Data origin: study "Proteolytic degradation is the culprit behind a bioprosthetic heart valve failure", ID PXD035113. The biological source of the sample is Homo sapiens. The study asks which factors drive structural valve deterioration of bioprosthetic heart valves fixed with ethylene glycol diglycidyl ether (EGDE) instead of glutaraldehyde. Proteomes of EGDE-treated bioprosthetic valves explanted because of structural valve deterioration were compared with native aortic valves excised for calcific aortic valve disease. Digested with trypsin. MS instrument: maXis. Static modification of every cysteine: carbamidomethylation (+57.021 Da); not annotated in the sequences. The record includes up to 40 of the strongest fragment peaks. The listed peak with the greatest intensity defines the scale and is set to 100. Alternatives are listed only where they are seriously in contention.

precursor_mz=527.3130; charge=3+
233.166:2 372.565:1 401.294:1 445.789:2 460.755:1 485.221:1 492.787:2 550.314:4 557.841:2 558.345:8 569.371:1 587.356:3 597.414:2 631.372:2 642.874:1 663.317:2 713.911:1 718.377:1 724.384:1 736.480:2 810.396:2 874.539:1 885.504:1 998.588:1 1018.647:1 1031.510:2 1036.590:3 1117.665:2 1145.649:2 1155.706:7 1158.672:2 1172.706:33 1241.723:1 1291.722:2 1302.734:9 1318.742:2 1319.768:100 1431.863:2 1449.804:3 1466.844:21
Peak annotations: 1319.768 = y(11) | 1172.706 = y(10) | 1466.844 = y(12) | 1302.734 = y(11)-17 | 558.345 = y(9)^2 | 1449.804 = y(12)-17 | 736.480 = y(6)-17 | 810.396 = b(7)-17 | 597.414 = y(5) | 233.166 = a(2) | 445.789 = y(7)^2 | 1018.647 = y(8) | 401.294 = y(3)
Possible peptides:
1. LFFGPQHRPVILR - confident
Modifications: none | Elemental formula: C76H118N22O15 | Calculated mass: 1578.9147 Da | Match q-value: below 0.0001 | Source protein: Fermitin family homolog 3 (FERMT3, Q86UX7) | Taxon: Homo sapiens | Precursor neutral mass: 1578.917 Da | Residues the ladder does not order: H7-R8, P9-V10, I11-R13